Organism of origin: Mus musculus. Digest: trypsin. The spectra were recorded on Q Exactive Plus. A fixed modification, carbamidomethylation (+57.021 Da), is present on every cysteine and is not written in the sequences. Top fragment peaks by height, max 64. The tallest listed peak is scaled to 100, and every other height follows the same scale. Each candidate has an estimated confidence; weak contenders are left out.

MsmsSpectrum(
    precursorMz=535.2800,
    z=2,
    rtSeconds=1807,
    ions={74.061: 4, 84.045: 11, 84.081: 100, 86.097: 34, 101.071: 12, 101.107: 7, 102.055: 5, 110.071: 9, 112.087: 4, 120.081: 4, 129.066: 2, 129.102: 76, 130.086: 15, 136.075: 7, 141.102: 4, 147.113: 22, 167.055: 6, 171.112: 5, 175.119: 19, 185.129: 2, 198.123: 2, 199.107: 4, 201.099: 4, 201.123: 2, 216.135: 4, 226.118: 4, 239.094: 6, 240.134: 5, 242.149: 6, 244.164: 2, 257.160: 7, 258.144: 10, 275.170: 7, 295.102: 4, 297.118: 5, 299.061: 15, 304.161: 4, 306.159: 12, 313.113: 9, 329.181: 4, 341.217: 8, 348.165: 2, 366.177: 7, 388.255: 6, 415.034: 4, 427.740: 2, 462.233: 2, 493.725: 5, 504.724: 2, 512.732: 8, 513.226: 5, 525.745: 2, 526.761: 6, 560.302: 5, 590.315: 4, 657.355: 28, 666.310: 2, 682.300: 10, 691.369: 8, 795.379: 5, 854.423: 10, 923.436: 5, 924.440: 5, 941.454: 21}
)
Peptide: KSYTSDLQK
Estimated probability: 99%
Other possibilities: none
PTMs: none
Explained intensity: 64%
Backbone bonds with an ion: 7 of 8
Protein: LIM domain only 7 (Lmo7, A0AAQ4VMW3)
Taxon: Mus musculus
Measured neutral mass: 1068.545 Da
Stretches of unproven order: S5-D6
Annotation:
  84.081 immonium K-NH3
  129.102 y1-H2O
  86.097 immonium L/I
  147.113 y1
  941.454 y8
  130.086 y1-NH3
  101.071 immonium Q
  84.045 immonium Q-NH3
  258.144 y2-NH3
  682.300 b6
  854.423 y7
  691.369 y6
  136.075 immonium Y
  101.107 a1
  275.170 y2
  257.160 y2-H2O
  388.255 y3
  526.761 p-NH3²⁺
  924.440 y8-NH3
  795.379 b7
  923.436 b8
  199.107 b2-NH3
  590.315 y5
  74.061 immonium T
  216.135 b2
  462.233 b8²⁺
  198.123 b2-H2O